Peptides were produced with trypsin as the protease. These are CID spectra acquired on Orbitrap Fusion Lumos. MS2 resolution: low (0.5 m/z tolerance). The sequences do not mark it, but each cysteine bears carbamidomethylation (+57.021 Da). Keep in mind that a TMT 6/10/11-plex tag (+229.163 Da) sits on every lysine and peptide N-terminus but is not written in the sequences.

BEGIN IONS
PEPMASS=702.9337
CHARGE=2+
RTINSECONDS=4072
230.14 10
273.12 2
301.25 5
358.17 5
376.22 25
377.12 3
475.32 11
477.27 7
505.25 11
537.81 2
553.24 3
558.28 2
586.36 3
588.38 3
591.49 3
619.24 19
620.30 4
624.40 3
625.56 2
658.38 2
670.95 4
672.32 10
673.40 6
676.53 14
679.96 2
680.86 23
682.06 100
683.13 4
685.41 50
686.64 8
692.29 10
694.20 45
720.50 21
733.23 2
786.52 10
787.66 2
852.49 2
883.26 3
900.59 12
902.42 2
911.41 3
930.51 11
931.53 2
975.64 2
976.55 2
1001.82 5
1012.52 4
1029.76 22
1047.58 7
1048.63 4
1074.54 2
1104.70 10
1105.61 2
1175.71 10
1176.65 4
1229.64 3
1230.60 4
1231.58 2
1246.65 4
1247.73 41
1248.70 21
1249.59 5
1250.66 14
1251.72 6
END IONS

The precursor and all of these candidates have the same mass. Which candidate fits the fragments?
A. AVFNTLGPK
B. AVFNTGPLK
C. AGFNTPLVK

Answer: C
For the b and y ions, the match counts are 5 for A, 6 for B and 16 for C.

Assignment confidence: 99%
Peak annotations: 273.12 -> a1 | 301.25 -> b1 | 358.17 -> b2 | 376.22 -> y1 | 377.12 -> y1 iso1 | 475.32 -> y2 | 477.27 -> a3 | 505.25 -> b3 | 588.38 -> y3 | 619.24 -> b4 | 620.30 -> b4 iso1 | 685.41 -> y4 | 694.20 -> parent-18^2+ | 720.50 -> b5 | 786.52 -> y5 | 787.66 -> y5 iso1 | 900.59 -> y6 | 930.51 -> b7 | 931.53 -> b7 iso1 | 1012.52 -> b8-17 | 1029.76 -> b8 or y7-18 | 1047.58 -> y7 | 1048.63 -> y7 iso1 | 1104.70 -> y8 | 1105.61 -> y8 iso1